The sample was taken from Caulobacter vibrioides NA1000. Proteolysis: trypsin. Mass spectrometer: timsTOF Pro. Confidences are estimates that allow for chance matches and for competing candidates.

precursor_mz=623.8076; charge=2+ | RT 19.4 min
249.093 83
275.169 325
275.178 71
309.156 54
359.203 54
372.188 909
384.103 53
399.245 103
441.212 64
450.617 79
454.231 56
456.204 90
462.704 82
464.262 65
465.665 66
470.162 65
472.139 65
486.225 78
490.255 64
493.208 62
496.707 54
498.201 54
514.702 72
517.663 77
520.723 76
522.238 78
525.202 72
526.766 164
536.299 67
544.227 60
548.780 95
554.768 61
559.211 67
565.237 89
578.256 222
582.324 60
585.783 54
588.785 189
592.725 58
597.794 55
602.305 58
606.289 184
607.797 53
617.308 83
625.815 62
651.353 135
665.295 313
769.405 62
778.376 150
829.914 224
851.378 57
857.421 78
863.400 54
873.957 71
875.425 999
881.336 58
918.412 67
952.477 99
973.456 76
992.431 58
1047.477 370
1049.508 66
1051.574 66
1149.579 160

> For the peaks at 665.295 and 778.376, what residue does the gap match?
They sit 113.081 apart, and that matches leucine or isoleucine (L/I) (residue mass 113.084).

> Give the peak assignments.
| m/z | ion |
|---|---|
| 275.17 | y(3) |
| 578.26 | y(6) |
| 665.30 | y(7) |
| 778.38 | y(8) |
| 875.43 | y(9) |
| 1047.48 | y(11) |
| 372.19 | b(4) |
| 582.32 | b(6) |
| 857.42 | b(9) |
| 522.24 | b(11)++ |
| 651.35 | b(7)-H2O |

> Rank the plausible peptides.
- AKGDPLSGMDAGK (prob. 99%)

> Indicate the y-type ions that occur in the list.
y3, y6, y7, y8, y9 and y11.